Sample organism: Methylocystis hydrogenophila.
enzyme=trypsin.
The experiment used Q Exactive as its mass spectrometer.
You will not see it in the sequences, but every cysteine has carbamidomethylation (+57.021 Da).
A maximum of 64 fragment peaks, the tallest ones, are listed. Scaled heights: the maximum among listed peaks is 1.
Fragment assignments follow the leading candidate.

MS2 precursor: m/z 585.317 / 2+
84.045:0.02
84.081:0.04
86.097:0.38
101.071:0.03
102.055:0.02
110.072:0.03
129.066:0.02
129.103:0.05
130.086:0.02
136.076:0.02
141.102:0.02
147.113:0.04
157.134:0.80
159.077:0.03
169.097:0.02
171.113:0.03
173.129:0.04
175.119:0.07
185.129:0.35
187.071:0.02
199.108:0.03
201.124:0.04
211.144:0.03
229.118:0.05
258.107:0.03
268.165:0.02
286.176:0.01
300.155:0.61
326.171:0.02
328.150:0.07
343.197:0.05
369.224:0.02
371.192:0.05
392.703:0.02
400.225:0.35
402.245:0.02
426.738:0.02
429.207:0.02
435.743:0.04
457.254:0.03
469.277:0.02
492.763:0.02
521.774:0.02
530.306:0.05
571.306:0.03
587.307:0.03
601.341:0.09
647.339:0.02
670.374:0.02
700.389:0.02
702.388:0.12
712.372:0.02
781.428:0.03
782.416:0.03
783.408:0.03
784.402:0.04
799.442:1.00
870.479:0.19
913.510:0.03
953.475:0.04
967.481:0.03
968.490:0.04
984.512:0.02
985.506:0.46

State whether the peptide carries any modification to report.
Negative.

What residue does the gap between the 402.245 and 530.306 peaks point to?
With a residue mass of 128.059, glutamine (Q) matches the gap of 128.061.

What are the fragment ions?
175.119 y1 +R, 402.245 y3 +NL, 530.306 y4 +Q, 601.341 y5 +A, 702.388 y6 +T, 799.442 y7 +P, 400.225 y7²⁺, 870.479 y8 +A, 435.743 y8²⁺, 985.506 y9 +D, 185.129 b2 +AI, 300.155 b3 +D, 371.192 b4 +A, 781.428 y7-H2O, 782.416 y7-NH3, 426.738 y8-H2O²⁺, 157.134 a2, 343.197 a4, 141.102 int(AP-CO), 159.077 int(DA-CO), 169.097 int(AP), 171.113 int(PT-CO), 187.071 int(DA), 199.108 int(PT), 201.124 int(ID-CO), 229.118 int(ID), 84.045 immonium Q-NH3, 86.097 immonium L/I, 101.071 immonium Q

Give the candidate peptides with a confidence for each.
AIDAPTAQNLR
Match probability: 99%

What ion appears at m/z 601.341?
That peak, m/z 601.341, is y5: the last 5 residues (AQNLR), charge 1+.

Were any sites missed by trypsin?
No.